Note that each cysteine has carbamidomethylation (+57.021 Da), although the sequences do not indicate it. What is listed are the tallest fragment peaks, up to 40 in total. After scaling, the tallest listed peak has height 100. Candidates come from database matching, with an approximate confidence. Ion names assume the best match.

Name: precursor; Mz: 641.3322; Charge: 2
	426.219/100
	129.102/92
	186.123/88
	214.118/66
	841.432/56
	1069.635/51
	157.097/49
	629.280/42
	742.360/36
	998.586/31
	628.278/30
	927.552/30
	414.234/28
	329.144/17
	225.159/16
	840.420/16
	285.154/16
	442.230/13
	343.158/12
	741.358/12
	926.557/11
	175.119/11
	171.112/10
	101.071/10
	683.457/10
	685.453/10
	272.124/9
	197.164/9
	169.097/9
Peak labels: [(129.102, "a2"), (157.097, "b2"), (175.119, "y1"), (272.124, "b3"), (329.144, "b4"), (414.234, "a5"), (426.219, "y4"), (442.230, "b5"), (628.278, "y6"), (741.358, "y7")]
Peptide call: GVDGIVLSN(+0.98)HGGR (confidence 98%)
Mods: deamidation on N9; Formula: C53H88N18O19; Precursor error: +2.0 ppm; Explained intensity: 40%; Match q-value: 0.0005; Precursor neutral mass: 1280.650 Da; Residues the ladder does not order: G1-V2, S8-N9, H10-G12

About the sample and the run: Experimental condition: organism: Mycobacterium smegmatis; material: cell lysate immunoprecipitate; treatment: anti-FLAG pull-down; time: 12 h growth. Proteins were subjected to digestion with trypsin. Acquisition: HCD on orbitrap.